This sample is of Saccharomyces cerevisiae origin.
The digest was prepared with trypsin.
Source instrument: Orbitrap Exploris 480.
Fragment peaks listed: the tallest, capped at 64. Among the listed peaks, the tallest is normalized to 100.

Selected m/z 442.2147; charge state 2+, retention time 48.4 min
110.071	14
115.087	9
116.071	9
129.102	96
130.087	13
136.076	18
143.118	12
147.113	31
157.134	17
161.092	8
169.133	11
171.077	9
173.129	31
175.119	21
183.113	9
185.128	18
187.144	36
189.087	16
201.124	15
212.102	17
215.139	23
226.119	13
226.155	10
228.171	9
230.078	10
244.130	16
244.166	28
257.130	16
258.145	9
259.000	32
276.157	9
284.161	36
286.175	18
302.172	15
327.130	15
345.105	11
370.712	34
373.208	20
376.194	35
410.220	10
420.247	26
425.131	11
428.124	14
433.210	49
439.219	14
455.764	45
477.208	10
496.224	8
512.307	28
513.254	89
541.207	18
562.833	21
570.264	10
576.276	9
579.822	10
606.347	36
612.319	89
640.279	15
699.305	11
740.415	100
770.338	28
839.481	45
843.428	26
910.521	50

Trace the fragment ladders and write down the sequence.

The precursor has m/z 442.2147 and charge 2+, which gives a neutral mass of 882.415 Da.

Here is the y series, read from the C-terminus and starting from water plus a proton (19.018):
y1 147.113: +128.095 = K
y2 276.157: +129.044 = E
y3 439.219: +163.062 = Y
y4 570.264: +131.045 = M
y5 699.305: +129.041 = E
y6 770.338: +71.033 = A
Whole peptide (MH+) minus the last y ion: 113.08 = L/I

Peptide match IAEMYEK; calc. mass 882.416 Da. The masses do not tell L from I, so that choice is not read from the ladders.

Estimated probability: 0.99
Annotation: 129.102 y1-H2O, 433.210 p-H2O++, 147.113 y1, 770.338 y6, 136.076 immonium Y, 185.128 b2, 286.175 a3, 157.134 a2, 439.219 y3, 130.087 y1-NH3, 699.305 y5, 570.264 y4, 276.157 y2, 258.145 y2-H2O
Likely interfering peptide: ISTLAVKVHGGSR, charge 3, m/z 442.26; its peaks: 175.119 y1, 201.124 b2, 302.172 b3, 376.194 y4, 513.254 y5, 612.319 y6, 740.415 y7, 839.481 y8, 910.521 y9